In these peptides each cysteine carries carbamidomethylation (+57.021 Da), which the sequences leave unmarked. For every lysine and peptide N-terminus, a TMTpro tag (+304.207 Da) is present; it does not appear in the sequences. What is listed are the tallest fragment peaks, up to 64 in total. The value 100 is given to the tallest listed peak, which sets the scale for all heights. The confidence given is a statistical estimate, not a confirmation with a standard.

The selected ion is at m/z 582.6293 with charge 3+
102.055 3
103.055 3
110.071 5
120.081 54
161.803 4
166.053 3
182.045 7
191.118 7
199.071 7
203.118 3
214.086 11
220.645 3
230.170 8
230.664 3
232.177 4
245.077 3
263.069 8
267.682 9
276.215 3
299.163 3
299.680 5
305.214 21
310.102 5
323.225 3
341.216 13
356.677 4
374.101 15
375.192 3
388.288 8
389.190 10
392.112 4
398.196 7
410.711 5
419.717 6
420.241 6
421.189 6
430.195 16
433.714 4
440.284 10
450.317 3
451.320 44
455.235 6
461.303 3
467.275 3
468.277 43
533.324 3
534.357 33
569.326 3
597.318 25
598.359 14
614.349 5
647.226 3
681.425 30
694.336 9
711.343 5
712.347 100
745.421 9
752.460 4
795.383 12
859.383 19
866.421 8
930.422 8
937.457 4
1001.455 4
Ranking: {"YEDM(+15.99)AAFM(+15.99)K": "firm"}
Chemical formula: C65[13C]14H122N12[15N]4O23S2 | Calculated mass: 1744.8661 Da | Backbone bonds with an ion: 8 of 8 | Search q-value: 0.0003 | Precursor neutral mass: 1744.866 Da
Identified fragments:
712.347  b3
120.081  F immonium
451.320  y1
468.277  b1
534.357  y2-64
681.425  y3-64
597.318  b2
305.214  tag ion
859.383  b4
374.101  int. EDM(+15.99)-18
598.359  y2
795.383  b4-64
440.284  a1
694.336  b3-18
745.421  y3
267.682  y2-64^2+
930.422  b5
263.069  int. DM(+15.99)
866.421  b5-64
299.680  y2^2+
752.460  y4-64
392.112  int. EDM(+15.99)
1001.455  b6
937.457  b6-64
102.055  E immonium
569.326  a2
245.077  int. ED

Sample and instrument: Source species: Homo sapiens. Conditions of this sample: strain: PC3; fraction: 12. Digest: trypsin. Instrument: Q Exactive; fragmentation: HCD.